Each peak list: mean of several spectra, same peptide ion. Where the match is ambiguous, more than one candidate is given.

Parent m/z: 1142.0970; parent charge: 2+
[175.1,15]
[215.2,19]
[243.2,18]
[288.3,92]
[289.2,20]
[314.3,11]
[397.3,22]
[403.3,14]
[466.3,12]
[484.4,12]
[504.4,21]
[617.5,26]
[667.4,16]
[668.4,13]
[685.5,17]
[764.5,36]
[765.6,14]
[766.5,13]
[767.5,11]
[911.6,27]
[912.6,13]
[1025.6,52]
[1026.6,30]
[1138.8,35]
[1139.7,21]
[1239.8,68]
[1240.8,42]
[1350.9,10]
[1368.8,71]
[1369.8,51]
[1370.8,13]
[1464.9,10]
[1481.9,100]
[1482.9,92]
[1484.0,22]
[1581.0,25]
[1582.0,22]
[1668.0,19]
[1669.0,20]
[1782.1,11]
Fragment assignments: y1 at 175.1, a2 at 215.2, b2 at 243.2, y2 at 288.3, b3 at 314.3, b4-H2O at 397.3, y3 at 403.3, b5-H2O at 484.4, y4 at 504.4, y5 at 617.5, b7-H2O at 685.5, y6 at 764.5, y6 M+1 at 765.6, y7 at 911.6, y7 M+1 at 912.6, y8 at 1025.6, y8 M+1 at 1026.6, y9 at 1138.8, y9 M+1 at 1139.7, y10 at 1239.8, y10 M+1 at 1240.8, y11-H2O at 1350.9, y11 at 1368.8, y11 M+1 at 1369.8, y12-NH3 at 1464.9, y12 at 1481.9, y12 M+1 at 1482.9, y13 at 1581.0, y13 M+1 at 1582.0, y14 at 1668.0, y14 M+1 at 1669.0, y15 at 1782.1
Proposed sequence: ELATSNSVLETLNFFLTDLR
Confidence: 99%
Modifications: none
Explained intensity: 90%
Cleavages seen: 17 of 19
Residues whose order the peaks leave open: E1-L2, T4-S5

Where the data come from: The sample derives from Zea mays. The method of fragmentation was HCD. Fragments were measured at unit resolution, so match them within 0.5 m/z.